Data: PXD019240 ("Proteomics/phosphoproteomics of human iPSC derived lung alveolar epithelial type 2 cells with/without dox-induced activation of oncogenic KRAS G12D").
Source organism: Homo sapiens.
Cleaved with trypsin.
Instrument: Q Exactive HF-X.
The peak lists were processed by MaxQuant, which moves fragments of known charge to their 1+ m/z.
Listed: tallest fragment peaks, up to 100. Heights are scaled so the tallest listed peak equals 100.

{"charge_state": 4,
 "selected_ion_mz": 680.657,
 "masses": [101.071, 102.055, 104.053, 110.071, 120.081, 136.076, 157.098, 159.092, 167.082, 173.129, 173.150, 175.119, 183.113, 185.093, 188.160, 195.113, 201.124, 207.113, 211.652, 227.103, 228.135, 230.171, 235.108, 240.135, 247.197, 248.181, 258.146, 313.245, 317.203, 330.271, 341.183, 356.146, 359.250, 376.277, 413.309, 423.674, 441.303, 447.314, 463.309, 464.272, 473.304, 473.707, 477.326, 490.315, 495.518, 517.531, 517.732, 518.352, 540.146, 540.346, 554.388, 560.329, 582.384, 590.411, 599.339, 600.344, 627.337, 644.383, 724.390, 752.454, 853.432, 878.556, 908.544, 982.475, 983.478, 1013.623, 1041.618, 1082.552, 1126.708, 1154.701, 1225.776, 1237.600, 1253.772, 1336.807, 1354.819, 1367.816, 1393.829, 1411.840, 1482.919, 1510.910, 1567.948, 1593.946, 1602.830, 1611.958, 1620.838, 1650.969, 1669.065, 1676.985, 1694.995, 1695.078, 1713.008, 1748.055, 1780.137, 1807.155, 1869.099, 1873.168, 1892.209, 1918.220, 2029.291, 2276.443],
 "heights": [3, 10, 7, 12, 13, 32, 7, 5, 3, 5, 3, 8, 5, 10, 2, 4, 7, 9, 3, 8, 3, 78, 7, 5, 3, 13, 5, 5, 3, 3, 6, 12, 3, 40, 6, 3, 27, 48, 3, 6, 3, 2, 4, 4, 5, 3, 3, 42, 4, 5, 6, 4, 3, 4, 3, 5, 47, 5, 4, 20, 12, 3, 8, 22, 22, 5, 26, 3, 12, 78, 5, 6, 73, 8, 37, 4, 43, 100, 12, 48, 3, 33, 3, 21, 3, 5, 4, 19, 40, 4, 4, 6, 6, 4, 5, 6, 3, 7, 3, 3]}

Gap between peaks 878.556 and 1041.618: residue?
The step is 163.062; tyrosine (Y) has residue mass 163.063 and matches it.

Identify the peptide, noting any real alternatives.
#1 (tmt)-K(tmt)GFSYLVTGVTTVGVAYAAK(tmt): firm, 99%

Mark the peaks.
| m/z | ion |
|---|---|
| 120.08 | immonium F |
| 136.08 | immonium Y |
| 157.10 | int(GV) |
| 173.13 | int(VT-CO) |
| 183.11 | int(VT-H2O) |
| 201.12 | int(VT) |
| 207.11 | int(FS-CO) |
| 228.14 | int(GVA) |
| 230.17 | cleaved tag |
| 235.11 | int(FS) |
| 240.14 | int(VTG-H2O) |
| 258.15 | int(VTG) |
| 359.25 | y1-NH3 |
| 376.28 | y1 |
| 447.31 | y2 |
| 518.35 | y3 |
| 752.45 | y5 |
| 878.56 | b4 |
| 908.54 | y7 |
| 1013.62 | a5 |
| 1041.62 | b5 |
| 1126.71 | a6 |
| 1154.70 | b6 |
| 1225.78 | a7 |
| 1253.77 | b7 |
| 1336.81 | b8-H2O |
| 1354.82 | b8 |
| 1393.83 | b9-H2O |
| 1411.84 | b9 |
| 1482.92 | a10 |
| 1510.91 | b10 |
| 1593.95 | b11-H2O |
| 1611.96 | b11 |
| 1695.00 | b12-H2O |
| 1713.01 | b12 |
| 1869.10 | b14 |

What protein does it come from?
Putative cytochrome b-c1 complex subunit Rieske-like protein 1 (UQCRFS1P1, P0C7P4), residues 120 to 139 (shared; other genes: 1).

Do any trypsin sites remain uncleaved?
Total missed: 1 (after K1).

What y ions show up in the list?
y1, y2, y3, y5 and y7.

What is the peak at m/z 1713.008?
m/z 1713.008 is b12: the first 12 residues (KGFSYLVTGVTT), charge 1+.